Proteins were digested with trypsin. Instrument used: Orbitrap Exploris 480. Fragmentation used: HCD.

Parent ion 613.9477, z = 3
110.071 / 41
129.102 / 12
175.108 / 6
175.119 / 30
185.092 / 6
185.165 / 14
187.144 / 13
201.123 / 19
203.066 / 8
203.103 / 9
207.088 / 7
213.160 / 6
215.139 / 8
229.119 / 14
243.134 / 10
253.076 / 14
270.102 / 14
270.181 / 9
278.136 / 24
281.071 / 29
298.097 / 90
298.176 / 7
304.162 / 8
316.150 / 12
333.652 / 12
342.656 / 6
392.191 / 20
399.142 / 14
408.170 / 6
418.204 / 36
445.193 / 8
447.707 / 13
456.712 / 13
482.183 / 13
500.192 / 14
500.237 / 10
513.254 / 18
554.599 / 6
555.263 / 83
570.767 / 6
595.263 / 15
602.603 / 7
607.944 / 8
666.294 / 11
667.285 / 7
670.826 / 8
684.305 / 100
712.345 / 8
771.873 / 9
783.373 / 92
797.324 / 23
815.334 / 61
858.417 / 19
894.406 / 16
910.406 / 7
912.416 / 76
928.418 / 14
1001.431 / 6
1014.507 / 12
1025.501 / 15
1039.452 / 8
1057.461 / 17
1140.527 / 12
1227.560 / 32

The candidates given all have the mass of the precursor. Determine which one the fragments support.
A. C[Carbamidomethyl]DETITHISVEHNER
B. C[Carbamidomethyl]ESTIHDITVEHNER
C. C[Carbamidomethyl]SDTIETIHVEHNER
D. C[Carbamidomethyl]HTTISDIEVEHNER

Choice D, C[Carbamidomethyl]HTTISDIEVEHNER. Matching b and y ions: 10 for A, 10 for B, 10 for C and 25 for D.

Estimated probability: 99%
Fragment ions:
175.12  y1
304.16  y2
418.20  y3
555.26  y4
278.14  y4^2+
684.31  y5
342.66  y5^2+
783.37  y6
392.19  y6^2+
912.42  y7
456.71  y7^2+
1025.50  y8
513.25  y8^2+
1140.53  y9
570.77  y9^2+
1227.56  y10
670.83  y11^2+
771.87  y13^2+
298.10  b2
399.14  b3
500.19  b4
815.33  b7
408.17  b7^2+
928.42  b8
1057.46  b9
666.29  y5-H2O
667.29  y5-NH3
333.65  y5-H2O^2+
894.41  y7-H2O
447.71  y7-H2O^2+
712.35  y12-H2O^2+
482.18  b4-H2O
595.26  b5-H2O
797.32  b7-H2O
910.41  b8-H2O
1039.45  b9-H2O
270.10  a2
607.94  parent-H2O^3+
175.11  TT-CO internal
185.09  TT-H2O internal
187.14  TI-CO internal
201.12  IS internal
203.07  SD internal
203.10  TT internal
215.14  TI internal
229.12  DI internal
243.13  IE internal
316.15  ISD internal
445.19  SDIE internal
110.07  immonium H